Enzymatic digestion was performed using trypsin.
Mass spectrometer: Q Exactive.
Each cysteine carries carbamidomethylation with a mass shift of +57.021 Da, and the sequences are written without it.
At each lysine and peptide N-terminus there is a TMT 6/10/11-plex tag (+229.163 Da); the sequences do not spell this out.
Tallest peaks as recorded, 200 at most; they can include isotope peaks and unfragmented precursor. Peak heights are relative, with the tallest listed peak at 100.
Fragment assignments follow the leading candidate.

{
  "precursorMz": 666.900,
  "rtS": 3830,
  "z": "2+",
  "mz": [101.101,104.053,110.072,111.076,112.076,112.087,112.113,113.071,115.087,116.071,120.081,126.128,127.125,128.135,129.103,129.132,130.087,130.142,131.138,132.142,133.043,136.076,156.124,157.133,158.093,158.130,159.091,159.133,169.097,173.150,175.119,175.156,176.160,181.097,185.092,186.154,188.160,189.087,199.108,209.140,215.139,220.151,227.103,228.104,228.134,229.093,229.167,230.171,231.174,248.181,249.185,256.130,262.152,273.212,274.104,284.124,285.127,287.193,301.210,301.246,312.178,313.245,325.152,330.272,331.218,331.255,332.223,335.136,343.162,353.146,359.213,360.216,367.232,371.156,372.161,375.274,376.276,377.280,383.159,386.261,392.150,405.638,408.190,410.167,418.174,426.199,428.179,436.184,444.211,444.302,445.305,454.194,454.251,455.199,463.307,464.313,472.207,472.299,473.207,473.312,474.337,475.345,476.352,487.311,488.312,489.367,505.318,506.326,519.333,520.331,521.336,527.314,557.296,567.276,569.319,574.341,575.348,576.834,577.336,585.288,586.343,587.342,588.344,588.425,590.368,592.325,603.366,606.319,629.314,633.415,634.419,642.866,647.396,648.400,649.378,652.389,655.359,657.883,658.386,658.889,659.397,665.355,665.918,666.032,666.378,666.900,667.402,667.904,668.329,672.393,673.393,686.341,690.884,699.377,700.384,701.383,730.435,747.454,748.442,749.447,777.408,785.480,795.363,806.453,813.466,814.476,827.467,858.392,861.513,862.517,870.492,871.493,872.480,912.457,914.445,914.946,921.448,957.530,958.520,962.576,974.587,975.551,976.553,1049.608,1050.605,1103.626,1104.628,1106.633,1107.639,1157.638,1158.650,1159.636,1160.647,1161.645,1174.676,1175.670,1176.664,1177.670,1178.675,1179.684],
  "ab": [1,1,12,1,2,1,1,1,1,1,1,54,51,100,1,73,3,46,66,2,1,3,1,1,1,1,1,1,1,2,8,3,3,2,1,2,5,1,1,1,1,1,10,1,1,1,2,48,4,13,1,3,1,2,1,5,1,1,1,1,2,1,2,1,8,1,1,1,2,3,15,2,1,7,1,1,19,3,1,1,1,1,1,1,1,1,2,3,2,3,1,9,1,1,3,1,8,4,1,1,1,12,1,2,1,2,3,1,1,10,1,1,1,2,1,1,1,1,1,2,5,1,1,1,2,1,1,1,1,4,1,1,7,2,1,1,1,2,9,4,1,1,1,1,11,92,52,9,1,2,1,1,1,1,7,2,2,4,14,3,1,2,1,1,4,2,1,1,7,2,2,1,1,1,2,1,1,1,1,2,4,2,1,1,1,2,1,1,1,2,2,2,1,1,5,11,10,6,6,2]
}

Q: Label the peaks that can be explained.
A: 376.276 = y1 +K, 463.307 = y2 +S, 520.331 = y3 +G, 633.415 = y4 +L, 747.454 = y5 +N, 861.513 = y6 +N, 974.587 = y7 +L, 359.213 = b1 +E, 472.299 = b2 +L, 586.343 = b3 +N, 700.384 = b4 +N, 813.466 = b5 +L, 870.492 = b6 +G, 957.530 = b7 +S, 730.435 = y5-NH3, 569.319 = b3-NH3, 331.218 = a1, 444.302 = a2, 672.393 = a4, 658.386 = prec-NH3++, 666.900 = prec++, 230.171 = tag ion, 126.128 = reporter ion, 127.125 = reporter ion, 128.135 = reporter ion, 129.132 = reporter ion, 130.142 = reporter ion, 131.138 = reporter ion, 132.142 = reporter ion iso1, 231.174 = tag ion iso1, 332.223 = a1 iso1, 360.216 = b1 iso1, 377.280 = y1 iso1, 445.305 = a2 iso1, 464.313 = y2 iso1, 521.336 = y3 iso1, 587.342 = b3 iso1, 588.344 = b3 iso2, 634.419 = y4 iso1, 658.889 = prec-NH3++ iso1, 667.402 = prec++ iso1, 667.904 = prec++ iso2, 673.393 = a4 iso1, 701.383 = b4 iso1, 814.476 = b5 iso1, 862.517 = y6 iso1, 871.493 = b6 iso1

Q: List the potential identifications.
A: {"ELNNLGSK": "almost certain, 99%"}